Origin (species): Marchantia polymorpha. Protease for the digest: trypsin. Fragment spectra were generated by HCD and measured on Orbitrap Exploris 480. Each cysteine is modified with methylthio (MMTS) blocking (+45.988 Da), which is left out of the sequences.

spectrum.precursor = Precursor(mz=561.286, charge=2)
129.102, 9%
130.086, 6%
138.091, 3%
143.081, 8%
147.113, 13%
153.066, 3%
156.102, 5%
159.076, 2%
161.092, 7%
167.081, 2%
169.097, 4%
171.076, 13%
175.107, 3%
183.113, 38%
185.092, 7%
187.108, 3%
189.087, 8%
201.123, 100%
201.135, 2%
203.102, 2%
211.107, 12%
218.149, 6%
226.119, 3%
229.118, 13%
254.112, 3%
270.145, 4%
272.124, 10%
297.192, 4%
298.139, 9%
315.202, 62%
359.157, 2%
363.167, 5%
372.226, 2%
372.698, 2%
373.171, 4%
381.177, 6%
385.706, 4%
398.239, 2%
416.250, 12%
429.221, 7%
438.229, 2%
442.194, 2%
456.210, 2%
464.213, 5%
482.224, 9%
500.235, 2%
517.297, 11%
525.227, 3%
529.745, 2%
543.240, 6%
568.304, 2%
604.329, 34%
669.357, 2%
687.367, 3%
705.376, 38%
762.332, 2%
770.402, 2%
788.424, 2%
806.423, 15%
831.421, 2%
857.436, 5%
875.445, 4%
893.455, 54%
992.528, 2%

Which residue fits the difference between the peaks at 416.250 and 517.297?
For a gap of 101.047, the match is threonine (T), with residue mass 101.048.

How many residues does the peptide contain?
Number of residues: 11.

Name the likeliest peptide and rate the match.
EVSTTSTTPAK 99%

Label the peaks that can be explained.
129.102: y_1-H2O, 130.086: y_1-NH3, 147.113: y_1, 161.092: internal-ST-CO, 169.097: internal-PA, 171.076: internal-ST-H2O, 175.107: internal-TT-CO, 185.092: internal-TT-H2O, 187.108: internal-VS, 189.087: internal-ST, 201.123: a_2, 203.102: internal-TT, 211.107: b_2-H2O, 218.149: y_2, 229.118: b_2, 270.145: internal-TPA, 297.192: y_3-H2O, 298.139: b_3-H2O, 315.202: y_3, 398.239: y_4-H2O, 416.250: y_4, 438.229: y_9-H2O^2, 500.235: b_5-H2O, 517.297: y_5, 604.329: y_6, 687.367: y_7-H2O, 705.376: y_7, 806.423: y_8, 875.445: y_9-H2O, 893.455: y_9, 992.528: y_10

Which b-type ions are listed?
b2.

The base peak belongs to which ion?
The peak at m/z 201.123 comes from a_2, that is, the first 2 residues (EV), charge 1+, minus CO.

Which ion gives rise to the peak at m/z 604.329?
m/z 604.329 is assigned as y_6, that is, the last 6 residues (STTPAK), charge 1+.